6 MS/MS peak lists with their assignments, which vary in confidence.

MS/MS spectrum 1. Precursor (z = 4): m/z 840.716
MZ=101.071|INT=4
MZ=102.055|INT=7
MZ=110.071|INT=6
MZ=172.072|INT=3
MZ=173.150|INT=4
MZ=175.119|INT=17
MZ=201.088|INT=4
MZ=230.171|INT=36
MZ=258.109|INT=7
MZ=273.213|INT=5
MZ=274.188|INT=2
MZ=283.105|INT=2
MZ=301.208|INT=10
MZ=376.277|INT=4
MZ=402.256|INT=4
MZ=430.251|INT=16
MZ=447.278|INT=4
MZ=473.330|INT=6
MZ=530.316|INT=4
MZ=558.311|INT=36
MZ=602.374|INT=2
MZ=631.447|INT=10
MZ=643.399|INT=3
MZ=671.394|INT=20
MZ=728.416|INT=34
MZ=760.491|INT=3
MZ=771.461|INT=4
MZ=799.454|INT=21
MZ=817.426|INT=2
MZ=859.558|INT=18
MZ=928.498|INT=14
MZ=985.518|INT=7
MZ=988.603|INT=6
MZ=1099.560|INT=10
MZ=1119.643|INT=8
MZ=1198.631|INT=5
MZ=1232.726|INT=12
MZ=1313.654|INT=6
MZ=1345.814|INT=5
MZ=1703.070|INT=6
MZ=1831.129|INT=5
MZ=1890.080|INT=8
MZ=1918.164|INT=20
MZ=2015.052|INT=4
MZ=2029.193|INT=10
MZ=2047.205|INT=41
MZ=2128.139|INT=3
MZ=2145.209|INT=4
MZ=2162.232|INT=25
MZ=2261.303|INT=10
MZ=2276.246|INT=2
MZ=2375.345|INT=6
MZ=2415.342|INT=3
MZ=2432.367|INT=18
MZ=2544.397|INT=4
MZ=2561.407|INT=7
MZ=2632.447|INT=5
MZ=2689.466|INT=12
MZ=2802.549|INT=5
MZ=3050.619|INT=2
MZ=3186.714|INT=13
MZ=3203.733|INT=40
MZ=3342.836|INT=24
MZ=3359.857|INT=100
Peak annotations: 175.119: y1, 274.188: y2, 631.447: y3, 760.491: y4, 859.558: y5, 988.603: y6, 1119.643: y7, 1232.726: y8, 1345.814: y9, 1703.070: y10, 1831.129: y11, 1918.164: y12, 2047.205: y13, 2162.232: y14, 2261.303: y15, 2375.345: y16, 2432.367: y17, 2561.407: y18, 2632.447: y19, 2689.466: y20, 2802.549: y21, 301.208: b1, 430.251: b2, 558.311: b3, 671.394: b4, 728.416: b5, 799.454: b6, 928.498: b7, 985.518: b8, 1099.560: b9, 1198.631: b10, 1313.654: b11, 2015.052: b15, 2128.139: b16, 2029.193: y13-H2O, 2145.209: y14-NH3, 2415.342: y17-NH3, 2544.397: y18-NH3, 273.213: a1, 402.256: a2, 530.316: a3, 643.399: a4, 771.461: a6, 3359.857: p, 172.072: int. GN, 201.088: int. AE, 258.109: int. EQ, 101.071: Q immonium, 102.055: E immonium, 230.171: cleaved tag
Peptide candidates: {"(+229.16)-AEQLGAEGNVDESQK(+229.16)ILMEVEK(+229.16)VR": "99%"}
Chemical formula: C136[13C]12H250N35[15N]3O47S
Calculated mass: 3358.8375 Da
Bond coverage: 23 of 23
Observed mass: 3358.835 Da
Stretches of unproven order: none

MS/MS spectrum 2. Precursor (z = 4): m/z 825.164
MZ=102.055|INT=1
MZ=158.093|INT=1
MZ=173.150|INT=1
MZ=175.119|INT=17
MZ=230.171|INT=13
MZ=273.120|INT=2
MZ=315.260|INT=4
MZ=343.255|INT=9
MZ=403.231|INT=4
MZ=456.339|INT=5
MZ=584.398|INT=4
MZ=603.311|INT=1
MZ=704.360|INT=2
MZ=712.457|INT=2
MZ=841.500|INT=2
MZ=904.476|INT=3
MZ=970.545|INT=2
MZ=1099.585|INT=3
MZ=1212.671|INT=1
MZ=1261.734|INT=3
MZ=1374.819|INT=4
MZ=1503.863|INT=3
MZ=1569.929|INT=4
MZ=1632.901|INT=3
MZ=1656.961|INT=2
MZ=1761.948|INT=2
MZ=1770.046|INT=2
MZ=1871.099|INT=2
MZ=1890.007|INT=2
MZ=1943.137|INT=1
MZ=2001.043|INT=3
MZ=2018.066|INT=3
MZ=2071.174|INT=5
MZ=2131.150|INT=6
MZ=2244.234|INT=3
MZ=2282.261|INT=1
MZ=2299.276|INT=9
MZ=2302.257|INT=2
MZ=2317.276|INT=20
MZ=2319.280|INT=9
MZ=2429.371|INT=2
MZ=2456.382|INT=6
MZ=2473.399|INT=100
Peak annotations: 704.360: b8-H2O²⁺, 102.055: E immonium, 230.171: cleaved tag
Peptide candidates: {"(+229.16)-K(+229.16)C(+57.02)VEEAYSLLNEYGDDMYGPEK(+229.16)": "60%", "something unlisted": "40%"}
Observed mass: 3296.627 Da

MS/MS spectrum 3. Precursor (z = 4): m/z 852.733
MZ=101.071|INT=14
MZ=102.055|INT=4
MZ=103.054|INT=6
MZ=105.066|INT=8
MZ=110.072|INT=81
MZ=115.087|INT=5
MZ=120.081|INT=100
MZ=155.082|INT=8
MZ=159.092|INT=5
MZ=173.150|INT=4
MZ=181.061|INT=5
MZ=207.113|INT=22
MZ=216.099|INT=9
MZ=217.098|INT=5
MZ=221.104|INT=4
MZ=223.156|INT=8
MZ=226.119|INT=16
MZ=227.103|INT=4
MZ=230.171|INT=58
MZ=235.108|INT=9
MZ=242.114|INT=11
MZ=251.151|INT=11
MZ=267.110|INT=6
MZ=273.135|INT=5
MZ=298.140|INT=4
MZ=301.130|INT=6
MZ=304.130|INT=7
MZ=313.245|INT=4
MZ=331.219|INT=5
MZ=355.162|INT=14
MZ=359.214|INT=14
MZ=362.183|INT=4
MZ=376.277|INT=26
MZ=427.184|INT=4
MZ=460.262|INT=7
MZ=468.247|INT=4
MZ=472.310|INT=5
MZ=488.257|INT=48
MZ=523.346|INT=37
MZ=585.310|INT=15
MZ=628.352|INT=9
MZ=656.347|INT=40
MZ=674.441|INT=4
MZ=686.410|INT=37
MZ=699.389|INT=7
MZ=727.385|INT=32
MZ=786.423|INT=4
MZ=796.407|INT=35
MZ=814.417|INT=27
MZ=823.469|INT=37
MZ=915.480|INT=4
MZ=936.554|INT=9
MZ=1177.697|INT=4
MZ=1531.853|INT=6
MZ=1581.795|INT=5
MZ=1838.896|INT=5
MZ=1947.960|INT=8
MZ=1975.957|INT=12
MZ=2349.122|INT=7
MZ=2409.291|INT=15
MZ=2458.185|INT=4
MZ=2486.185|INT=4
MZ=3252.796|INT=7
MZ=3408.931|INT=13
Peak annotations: 376.277: y1, 674.441: y4, 359.214: b1, 699.389: b8-H2O²⁺, 331.219: a1, 101.071: Q immonium, 102.055: E immonium, 230.171: cleaved tag
Peptide candidates: {"(+229.16)-ELDDQEK(+229.16)VLDK(+229.16)YEDVVQGLQK(+229.16)": "60%", "something unlisted": "40%"}
Observed mass: 3406.903 Da

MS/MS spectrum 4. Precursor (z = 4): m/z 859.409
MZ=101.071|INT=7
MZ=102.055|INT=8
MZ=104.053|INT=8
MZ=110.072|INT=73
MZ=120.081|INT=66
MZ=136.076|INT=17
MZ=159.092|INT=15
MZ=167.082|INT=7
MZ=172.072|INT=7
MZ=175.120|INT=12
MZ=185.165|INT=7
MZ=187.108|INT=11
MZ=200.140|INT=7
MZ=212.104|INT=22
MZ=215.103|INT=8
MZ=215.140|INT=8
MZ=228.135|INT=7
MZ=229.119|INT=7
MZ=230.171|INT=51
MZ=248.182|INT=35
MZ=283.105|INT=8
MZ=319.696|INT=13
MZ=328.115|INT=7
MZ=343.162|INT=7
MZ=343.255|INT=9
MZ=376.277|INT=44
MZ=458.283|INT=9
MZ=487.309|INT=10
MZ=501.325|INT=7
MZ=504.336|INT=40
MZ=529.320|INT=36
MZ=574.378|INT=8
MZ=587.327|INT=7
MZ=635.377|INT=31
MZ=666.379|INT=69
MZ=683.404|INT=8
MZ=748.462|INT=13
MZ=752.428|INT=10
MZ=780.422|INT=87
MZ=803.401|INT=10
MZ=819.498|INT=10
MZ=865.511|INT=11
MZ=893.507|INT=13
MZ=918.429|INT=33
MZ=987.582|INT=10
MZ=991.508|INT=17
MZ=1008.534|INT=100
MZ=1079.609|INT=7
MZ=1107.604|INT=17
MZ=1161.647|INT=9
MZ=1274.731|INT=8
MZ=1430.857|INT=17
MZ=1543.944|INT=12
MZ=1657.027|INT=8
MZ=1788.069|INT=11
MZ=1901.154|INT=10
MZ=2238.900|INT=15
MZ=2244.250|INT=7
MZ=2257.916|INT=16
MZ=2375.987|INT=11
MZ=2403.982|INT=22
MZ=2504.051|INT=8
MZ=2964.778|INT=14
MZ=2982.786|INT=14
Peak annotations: 376.277: y1, 504.336: y2, 635.377: y3, 748.462: y4, 819.498: y5, 343.255: b1, 458.283: b2, 587.327: b3, 803.401: b5, 918.429: b6, 2403.982: b19, 487.309: y2-NH3, 2238.900: b18-H2O, 2375.987: a19, 328.115: int. DDP, 101.071: Q immonium, 102.055: E immonium, 104.053: M immonium, 120.081: F immonium, 136.076: Y immonium, 230.171: cleaved tag
Peptide candidates: {"(+229.16)-LDETDDPDDYGDRESGC(+57.02)SFVLALMQK(+229.16)": "90%"}
Chemical formula: C140[13C]8H230N34[15N]2O53S2
Calculated mass: 3433.6059 Da
Bond coverage: 11 of 25
Observed mass: 3433.607 Da
Stretches of unproven order: T4-D5, P7-F19, V20-L21

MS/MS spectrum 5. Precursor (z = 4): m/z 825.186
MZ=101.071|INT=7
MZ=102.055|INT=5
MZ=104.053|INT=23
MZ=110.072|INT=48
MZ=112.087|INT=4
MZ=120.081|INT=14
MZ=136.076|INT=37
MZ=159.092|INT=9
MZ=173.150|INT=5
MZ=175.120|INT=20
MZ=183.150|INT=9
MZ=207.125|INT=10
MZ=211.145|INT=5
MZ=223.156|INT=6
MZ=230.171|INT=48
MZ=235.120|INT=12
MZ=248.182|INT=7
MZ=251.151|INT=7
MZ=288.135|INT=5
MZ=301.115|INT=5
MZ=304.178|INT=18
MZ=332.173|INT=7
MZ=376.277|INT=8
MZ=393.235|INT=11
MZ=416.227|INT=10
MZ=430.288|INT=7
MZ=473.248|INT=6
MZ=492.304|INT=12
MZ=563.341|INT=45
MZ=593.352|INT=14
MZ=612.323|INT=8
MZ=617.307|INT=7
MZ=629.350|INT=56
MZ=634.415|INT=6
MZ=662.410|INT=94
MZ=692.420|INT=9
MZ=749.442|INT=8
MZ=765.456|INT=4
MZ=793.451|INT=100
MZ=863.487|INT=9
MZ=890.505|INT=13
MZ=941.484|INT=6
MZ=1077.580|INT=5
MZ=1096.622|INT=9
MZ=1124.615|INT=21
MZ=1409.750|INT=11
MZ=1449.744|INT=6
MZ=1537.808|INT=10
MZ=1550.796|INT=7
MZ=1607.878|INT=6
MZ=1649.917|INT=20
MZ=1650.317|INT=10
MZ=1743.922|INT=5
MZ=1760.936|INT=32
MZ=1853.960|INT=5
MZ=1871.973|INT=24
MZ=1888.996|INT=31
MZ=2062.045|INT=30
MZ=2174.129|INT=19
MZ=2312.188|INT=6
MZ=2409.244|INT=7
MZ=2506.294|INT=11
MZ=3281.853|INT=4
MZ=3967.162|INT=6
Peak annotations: 175.120: y1, 416.227: y4, 629.350: y6, 1449.744: y14, 1550.796: y15, 1760.936: y17, 1888.996: y18, 2174.129: y21, 393.235: b1, 492.304: b2, 563.341: b3, 662.410: b4, 793.451: b5, 890.505: b6, 1124.615: b8, 1409.750: b11, 1537.808: b12, 612.323: y6-NH3, 941.484: y9-NH3, 1743.922: y17-NH3, 1871.973: y18-NH3, 634.415: a4, 765.456: a5, 1096.622: a8, 183.150: int. PL-CO, 207.125: int. PH-CO, 211.145: int. PL, 223.156: int. HI-CO, 235.120: int. PH, 251.151: int. HI, 301.115: int. GDQ, 332.173: int. PPH, 617.307: int. PPHIGD, 101.071: Q immonium, 104.053: M immonium, 110.072: H immonium, 112.087: R-NH3 immonium, 136.076: Y immonium, 230.171: cleaved tag
Peptide candidates: {"(+229.16)-YVAVMPPHIGDQPLTGAYTVTLDGRGPSR": "99%"}
Chemical formula: C144[13C]4H234N39[15N]O43S
Calculated mass: 3296.7179 Da
Bond coverage: 14 of 28
Observed mass: 3296.715 Da
Stretches of unproven order: P7-H8, I9-D11, P13-L14, G16-D23, G24-R25, G26-S28

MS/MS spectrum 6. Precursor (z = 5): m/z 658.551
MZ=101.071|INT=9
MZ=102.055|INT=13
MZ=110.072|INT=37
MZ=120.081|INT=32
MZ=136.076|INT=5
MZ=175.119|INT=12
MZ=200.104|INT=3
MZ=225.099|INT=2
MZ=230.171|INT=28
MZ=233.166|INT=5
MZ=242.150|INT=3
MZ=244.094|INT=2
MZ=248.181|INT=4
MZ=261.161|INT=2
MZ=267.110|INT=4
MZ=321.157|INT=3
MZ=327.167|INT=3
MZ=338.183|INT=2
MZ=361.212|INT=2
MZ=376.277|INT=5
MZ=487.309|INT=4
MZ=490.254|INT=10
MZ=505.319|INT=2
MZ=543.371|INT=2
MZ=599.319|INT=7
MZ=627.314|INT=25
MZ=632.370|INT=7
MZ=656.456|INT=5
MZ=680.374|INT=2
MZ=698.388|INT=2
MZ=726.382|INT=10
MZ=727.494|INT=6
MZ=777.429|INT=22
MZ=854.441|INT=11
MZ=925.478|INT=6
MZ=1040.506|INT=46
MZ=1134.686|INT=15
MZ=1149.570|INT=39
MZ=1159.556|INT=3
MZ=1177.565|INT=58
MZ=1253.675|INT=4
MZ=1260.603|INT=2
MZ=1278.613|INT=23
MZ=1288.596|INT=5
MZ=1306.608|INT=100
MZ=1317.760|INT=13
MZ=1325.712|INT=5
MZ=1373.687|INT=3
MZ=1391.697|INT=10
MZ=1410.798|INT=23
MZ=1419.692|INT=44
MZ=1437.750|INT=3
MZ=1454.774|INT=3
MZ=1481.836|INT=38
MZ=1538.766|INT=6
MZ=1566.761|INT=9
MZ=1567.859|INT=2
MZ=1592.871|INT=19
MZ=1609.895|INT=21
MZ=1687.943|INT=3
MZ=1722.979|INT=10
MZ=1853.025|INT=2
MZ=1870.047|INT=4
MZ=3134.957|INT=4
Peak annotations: 175.119: y1, 338.183: y2, 680.374: y5, 777.429: y6, 1134.686: y7, 632.370: y8²⁺, 1410.798: y9, 1481.836: y10, 1609.895: y11, 1722.979: y12, 1870.047: y13, 361.212: b1, 490.254: b2, 627.314: b3, 726.382: b4, 854.441: b5, 925.478: b6, 1040.506: b7, 1177.565: b8, 1306.608: b9, 1419.692: b10, 1566.761: b11, 321.157: y2-NH3, 1592.871: y11-NH3, 1853.025: y13-NH3, 1159.556: b8-H2O, 1288.596: b9-H2O, 599.319: a3, 698.388: a4, 1149.570: a8, 1278.613: a9, 1391.697: a10, 1538.766: a11, 200.104: int. QA, 233.166: int. LF-CO, 242.150: int. LQ, 261.161: int. LF, 267.110: int. EH, 327.167: int. PTQ, 487.309: int. EK(+229.16), 101.071: Q immonium, 102.055: E immonium, 110.072: H immonium, 120.081: F immonium, 136.076: Y immonium, 230.171: cleaved tag
Peptide candidates: {"(+229.16)-MEHVQADHELFLQAFEK(+229.16)PTQIYR": "99%"}
Chemical formula: C144[13C]8H232N36[15N]2O41S
Calculated mass: 3287.7167 Da
Bond coverage: 20 of 22
Observed mass: 3287.719 Da
Stretches of unproven order: T19-I21

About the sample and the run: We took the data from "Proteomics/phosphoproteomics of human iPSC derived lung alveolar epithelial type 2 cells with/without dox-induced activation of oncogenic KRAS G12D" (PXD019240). Sample: Homo sapiens. Enzyme used for proteolysis: trypsin. Note that the instrument was Q Exactive HF-X. Fragments with a clear isotope pattern were recalculated as singly charged ions.